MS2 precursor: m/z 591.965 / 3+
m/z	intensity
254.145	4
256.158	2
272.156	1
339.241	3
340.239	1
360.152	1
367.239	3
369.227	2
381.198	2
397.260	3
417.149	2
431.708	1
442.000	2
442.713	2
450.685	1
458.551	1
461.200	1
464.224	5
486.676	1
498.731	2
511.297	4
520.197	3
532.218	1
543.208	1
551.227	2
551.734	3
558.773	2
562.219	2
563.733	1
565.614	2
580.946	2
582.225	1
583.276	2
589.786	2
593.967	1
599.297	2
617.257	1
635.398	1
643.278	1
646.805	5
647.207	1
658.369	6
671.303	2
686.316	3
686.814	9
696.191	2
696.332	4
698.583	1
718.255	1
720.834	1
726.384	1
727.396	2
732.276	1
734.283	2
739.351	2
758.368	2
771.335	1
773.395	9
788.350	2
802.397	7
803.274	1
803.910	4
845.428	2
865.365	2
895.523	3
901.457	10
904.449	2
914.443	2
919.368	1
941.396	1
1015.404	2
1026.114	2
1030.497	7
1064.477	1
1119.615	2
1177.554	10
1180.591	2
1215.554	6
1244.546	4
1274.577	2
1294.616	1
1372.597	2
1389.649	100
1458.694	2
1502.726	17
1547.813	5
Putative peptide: GITLPDFEQDFNHIK
Posterior probability: 99%
Close rivals: nothing close
Modified residues: none
Formula: C81H120N20O25
Matched intensity: 63%
Taxon: Flavobacterium johnsoniae
Neutral mass: 1772.873 Da
Peptide ends: one end was not made by the enzyme
Order not fixed by the main ion series: G1-I2, H13-K15
What each peak is: [(397.260, "y3"), (511.297, "y4"), (256.158, "y4 2+"), (658.369, "y5"), (773.395, "y6"), (901.457, "y7"), (1030.497, "y8"), (1177.554, "y9"), (646.805, "y10 2+"), (1389.649, "y11"), (1502.726, "y12"), (802.397, "y13 2+"), (272.156, "b3"), (442.713, "y7-NH3 2+"), (1274.577, "y10-H2O"), (1372.597, "y11-NH3"), (686.316, "y11-H2O 2+"), (686.814, "y11-NH3 2+"), (254.145, "b3-H2O"), (367.239, "b4-H2O"), (726.384, "b7-H2O"), (617.257, "internal-PDFEQ")]

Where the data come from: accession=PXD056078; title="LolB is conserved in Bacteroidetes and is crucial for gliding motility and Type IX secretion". The sample was sourced from Flavobacterium johnsoniae. Protein digestion was performed with trypsin. Acquired on timsTOF Pro.